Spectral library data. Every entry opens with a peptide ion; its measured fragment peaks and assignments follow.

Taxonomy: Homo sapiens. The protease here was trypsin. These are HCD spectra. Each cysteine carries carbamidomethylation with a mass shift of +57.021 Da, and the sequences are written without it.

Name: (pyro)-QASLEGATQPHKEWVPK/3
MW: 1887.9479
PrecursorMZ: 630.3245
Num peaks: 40
110.07 15 imm. H
129.10 33 y1-H2O
130.09 13 y1-NH3
147.11 18 y1
155.12 8
173.13 37 internal SL-CO
175.12 4
183.08 9 b2
187.14 5
199.18 7
201.12 13 internal SL
212.10 12 internal TQ-H2O
215.14 10 internal LE-CO
226.15 34 y2-H2O
230.11 9 internal TQ
235.12 8 internal PH
243.13 15 internal LE
244.17 100 y2
270.11 10 b3
284.01 4
330.17 4 internal SLE
337.19 30
340.16 5
355.20 22 a4
365.18 12 b4-H2O
383.19 12 b4
511.29 11
566.31 4
601.83 4
603.84 4
678.34 4
680.35 9
689.37 24 y12 2+
744.89 9 y13-H2O 2+
753.89 12 y13 2+
777.41 41 internal PHKEWV
786.46 4 y6
1020.56 27 y8
1134.58 25
1264.61 7
Probability: 99%

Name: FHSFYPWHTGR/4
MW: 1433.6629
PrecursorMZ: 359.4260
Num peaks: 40
110.07 23 imm. H
119.05 12
120.08 18 imm. F
125.07 17
136.08 100 imm. Y
159.09 14 imm. W
166.06 5
175.12 7 y1
225.10 4 internal HS
226.62 6 y4-H2O 2+
232.14 5 y2
235.63 7 y4 2+
246.13 5
256.15 18 internal PW-CO
257.14 6 a2
267.13 4 b2-H2O
268.11 9
284.14 12 internal PW
285.14 41 b2
305.15 8
310.17 5
319.66 5 y5-H2O 2+
320.16 12 y5-NH3 2+
324.15 9 internal WH
327.66 5
328.67 9 y5 2+
333.19 22 y3
336.15 4
354.16 23 b3-H2O
372.17 21 b3
377.20 19 y6 2+
382.15 6
400.16 5
452.24 5 y4-H2O
470.25 60 y4
473.23 5
490.21 6
501.23 13 b4-H2O
519.24 8 b4
656.33 29 y5
Probability: 99%

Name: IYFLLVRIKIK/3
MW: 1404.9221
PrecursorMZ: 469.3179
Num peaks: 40
120.08 37 imm. F
129.10 30 y1-H2O
130.09 16 y1-NH3
136.08 100 imm. Y
147.11 28 y1
233.17 34 internal FL-CO
242.19 6 y2-H2O
249.16 76 a2
260.20 17 y2
261.16 14 internal FL
277.16 16 b2
283.15 35 internal YF-CO
311.14 23 internal YF
374.25 5 internal FLL
424.23 9 b3
435.32 5 y7 2+
491.87 14 y8 2+
492.36 9
497.36 6 internal VRIK
556.40 5
556.89 5 y9-NH3 2+
565.40 58 y9 2+
610.45 13
646.93 37 y10 2+
657.49 8 y5
723.53 15
739.53 5 y6-NH3
741.54 5
756.55 20 y6
851.62 6
852.62 7 y7-NH3
869.64 39 y7
870.62 38
955.69 8
965.69 7 y8-NH3
982.72 29 y8
983.71 30
1001.70 6
1033.67 15
1146.75 9 b9
Probability: 99%

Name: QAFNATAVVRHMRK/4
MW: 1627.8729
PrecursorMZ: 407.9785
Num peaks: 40
120.08 56 imm. F
129.10 12 y1-H2O
136.08 28
147.11 15 y1
155.08 14
231.11 88
241.10 7
258.15 9
259.11 10
262.12 6 internal FN
270.64 6
276.16 12
332.87 5 y8 3+
344.17 6
347.17 7 b3
377.21 29
398.97 8
399.23 17
413.75 15 y6 2+
434.75 41
443.21 15 b4-H2O
461.22 13 b4
463.28 38 y7 2+
485.28 14
490.29 6 y8-NH3 2+
498.80 95 y8 2+
514.24 8 b5-H2O
515.23 13 b5-NH3
522.26 16
532.25 7 b5
540.27 100
540.82 6
549.33 33 y9 2+
573.36 16
575.84 5 y10-H2O 2+
584.85 8 y10 2+
632.86 9 y11-H2O 2+
641.86 9 y11 2+
684.40 6
701.42 8
Probability: 99%

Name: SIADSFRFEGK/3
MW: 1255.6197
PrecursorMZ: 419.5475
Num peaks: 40
110.07 11
120.08 36 imm. F
128.11 7
129.10 24 y1-H2O
130.09 13 y1-NH3
136.08 8
141.07 8
146.06 4
147.11 14 y1
149.02 5
155.12 3
159.08 8 internal AD-CO
159.09 6
173.13 100 a2
175.12 5
186.12 5 y2-H2O
187.07 8 internal AD
200.14 3
201.09 3
201.12 10 b2
204.13 18 y2
233.17 3
249.16 3
253.09 3
294.18 11
361.18 7
435.20 4
474.27 3
494.26 6
609.36 3
667.32 4
724.35 3
742.36 3
783.42 4 y6
825.39 4
853.39 9
870.45 8 y7
910.41 5
928.42 4
985.48 4 y8
Probability: 99%